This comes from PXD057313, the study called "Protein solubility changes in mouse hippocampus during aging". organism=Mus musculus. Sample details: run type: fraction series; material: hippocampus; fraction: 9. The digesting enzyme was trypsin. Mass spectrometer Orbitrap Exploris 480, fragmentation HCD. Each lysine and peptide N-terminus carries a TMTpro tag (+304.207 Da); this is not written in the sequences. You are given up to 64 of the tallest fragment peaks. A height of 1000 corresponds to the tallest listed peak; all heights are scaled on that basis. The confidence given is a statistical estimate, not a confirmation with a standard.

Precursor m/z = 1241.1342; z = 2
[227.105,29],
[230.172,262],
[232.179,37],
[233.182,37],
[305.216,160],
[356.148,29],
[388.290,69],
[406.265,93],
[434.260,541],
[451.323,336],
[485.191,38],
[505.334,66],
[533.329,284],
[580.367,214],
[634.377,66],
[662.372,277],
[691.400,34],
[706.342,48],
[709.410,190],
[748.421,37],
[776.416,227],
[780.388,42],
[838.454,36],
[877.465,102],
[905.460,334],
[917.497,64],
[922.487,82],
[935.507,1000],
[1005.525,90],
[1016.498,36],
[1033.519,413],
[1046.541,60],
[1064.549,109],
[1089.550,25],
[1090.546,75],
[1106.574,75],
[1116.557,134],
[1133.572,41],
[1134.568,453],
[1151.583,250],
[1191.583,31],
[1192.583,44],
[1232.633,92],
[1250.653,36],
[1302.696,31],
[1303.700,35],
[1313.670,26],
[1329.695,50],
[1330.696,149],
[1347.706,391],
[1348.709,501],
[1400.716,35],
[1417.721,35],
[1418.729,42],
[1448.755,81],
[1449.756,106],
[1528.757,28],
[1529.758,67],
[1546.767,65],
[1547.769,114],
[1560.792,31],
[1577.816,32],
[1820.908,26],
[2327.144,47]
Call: EVENEQTPVSEPEEEK
Confidence: confident, 99%
Modified residues: only the fixed ones; Elemental formula: C93[13C]14H171N21[15N]4O41; Precursor mass error: +5.0 ppm; Bonds covered: 15 of 15; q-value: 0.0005; Protein's organism: Mus musculus; Neutral mass: 2480.254 Da
Fragment ions: int(EP) (227.105); tag ion (305.216); int(EPE) (356.148); a1 (406.265); b1 (434.260); y1 (451.323); int(EPEE) (485.191); a2 (505.334); b2 (533.329); y2 (580.367); a3 (634.377); b3 (662.372); y3-H2O (691.400); y3 (709.410); a4 (748.421); b4 (776.416); y4 (838.454); a5 (877.465); b5 (905.460); y5-H2O (917.497); y5 (935.507); a6 (1005.525); b6-NH3 (1016.498); b6 (1033.519); y6-H2O (1046.541); y6 (1064.549); a7 (1106.574); b7-H2O (1116.557); y7-H2O (1133.572); b7 (1134.568); y7 (1151.583); parent-NH3²⁺ (1232.633); y8 (1250.653); a9 (1302.696); a9 13C (1303.700); b9-NH3 (1313.670); y9-H2O (1329.695); b9 (1330.696); y9 (1347.706); y9 13C (1348.709); b10 (1417.721); b10 13C (1418.729); y10 (1448.755); y10 13C (1449.756); b11-H2O (1528.757); b11 (1546.767); b11 13C (1547.769)